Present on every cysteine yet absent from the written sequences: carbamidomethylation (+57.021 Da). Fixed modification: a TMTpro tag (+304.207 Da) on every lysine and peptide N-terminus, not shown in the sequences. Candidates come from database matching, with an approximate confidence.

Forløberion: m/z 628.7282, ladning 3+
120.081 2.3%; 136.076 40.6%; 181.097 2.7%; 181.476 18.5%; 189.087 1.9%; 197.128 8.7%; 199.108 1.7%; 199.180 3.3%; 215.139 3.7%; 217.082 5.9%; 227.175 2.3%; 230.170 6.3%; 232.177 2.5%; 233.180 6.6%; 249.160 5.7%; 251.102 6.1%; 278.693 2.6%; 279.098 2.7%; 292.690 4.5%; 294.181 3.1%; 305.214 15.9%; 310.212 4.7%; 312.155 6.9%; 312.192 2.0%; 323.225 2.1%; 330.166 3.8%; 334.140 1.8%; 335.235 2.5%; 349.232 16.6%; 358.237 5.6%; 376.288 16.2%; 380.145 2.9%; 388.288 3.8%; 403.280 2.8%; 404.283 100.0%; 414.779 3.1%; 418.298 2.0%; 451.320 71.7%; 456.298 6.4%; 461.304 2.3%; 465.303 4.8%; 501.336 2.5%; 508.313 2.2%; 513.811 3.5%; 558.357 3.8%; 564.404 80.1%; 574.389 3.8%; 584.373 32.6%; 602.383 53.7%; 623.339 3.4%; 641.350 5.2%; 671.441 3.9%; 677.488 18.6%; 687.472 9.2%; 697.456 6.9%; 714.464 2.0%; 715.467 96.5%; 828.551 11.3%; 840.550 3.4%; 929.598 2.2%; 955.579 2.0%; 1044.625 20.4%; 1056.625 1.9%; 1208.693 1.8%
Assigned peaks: 451.320 is y1, 564.404 is y2, 677.488 is y3, 840.550 is y4, 955.579 is y5, 1056.625 is y6, 404.283 is b1, 501.336 is b2, 602.383 is b3, 715.467 is b4, 828.551 is b5, 929.598 is b6, 1044.625 is b7, 584.373 is b3-H2O, 697.456 is b4-H2O, 376.288 is a1, 574.389 is a3, 687.472 is a4, 181.097 is internal-PT-H2O, 189.087 is internal-TD-CO, 197.128 is internal-TL-H2O, 199.108 is internal-PT, 199.180 is internal-LL-CO, 215.139 is internal-TL, 217.082 is internal-TD, 227.175 is internal-LL, 251.102 is internal-DY-CO, 279.098 is internal-DY, 294.181 is internal-PTL-H2O, 312.155 is internal-LTD-H2O, 312.192 is internal-PTL, 330.166 is internal-LTD, 380.145 is internal-TDY, 641.350 is internal-PTLLTD, 136.076 is immonium Y, 305.214 is intact tag
Peptide candidates: {"VPTLLTDYILK": "99%"}
PTMs: only the fixed ones
Molecular formula: C77[13C]14H152N14[15N]4O23
Precursor mass error: -0.1 ppm
Matched intensity: 84%
Observed mass: 1883.163 Da

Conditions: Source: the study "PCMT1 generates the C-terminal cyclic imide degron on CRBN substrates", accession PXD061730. Species in the dataset: Homo sapiens and Mus musculus. Sample details: run type: fraction series; material: hippocampus; tmt channels: wild type and Crbn knockout mice (4 each); fraction: 10. Protein digestion was performed with trypsin. Instrument: Orbitrap Eclipse (fragmentation by HCD).